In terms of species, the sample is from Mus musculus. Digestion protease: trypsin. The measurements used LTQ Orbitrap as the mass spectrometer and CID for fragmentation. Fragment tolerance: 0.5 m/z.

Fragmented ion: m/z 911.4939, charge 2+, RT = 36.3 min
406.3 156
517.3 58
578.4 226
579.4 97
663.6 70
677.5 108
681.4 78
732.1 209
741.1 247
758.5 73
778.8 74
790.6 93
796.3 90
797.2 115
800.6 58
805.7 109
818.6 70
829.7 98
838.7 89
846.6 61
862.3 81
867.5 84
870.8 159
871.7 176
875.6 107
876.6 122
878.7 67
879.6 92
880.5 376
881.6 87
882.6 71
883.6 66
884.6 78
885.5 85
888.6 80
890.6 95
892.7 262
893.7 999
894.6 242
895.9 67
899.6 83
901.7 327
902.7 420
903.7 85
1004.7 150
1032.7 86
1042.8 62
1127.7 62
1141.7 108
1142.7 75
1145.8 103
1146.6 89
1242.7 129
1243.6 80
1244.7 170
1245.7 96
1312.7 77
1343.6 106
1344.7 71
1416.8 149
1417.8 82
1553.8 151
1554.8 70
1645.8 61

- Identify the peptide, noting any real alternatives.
  - VLEHTTHTLLVGDSATK - high

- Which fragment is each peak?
  902.7 (precursor-H2O(2+)), 741.1 (y14(2+)), 578.4 (y6), 732.1 (y14-H2O(2+)), 1244.7 (b11), 406.3 (y4), 1004.7 (y10), 1416.8 (b13), 1242.7 (y12), 805.7 (y15(2+)), 1141.7 (y11), 677.5 (y7), 1343.6 (y13), 1145.8 (b10), 579.4 (y6+i), 1245.7 (b11+i), 790.6 (y8), 1146.6 (b10+i), 838.7 (b16(2+)), 1032.7 (b9), 885.5 (y9-H2O), 1417.8 (b13+i), 862.3 (y16(2+)), 1243.6 (y12+i), 681.4 (b6), 1142.7 (y11+i), 1344.7 (y13+i), 818.6 (b7), 1127.7 (b10-H2O), 800.6 (b7-H2O)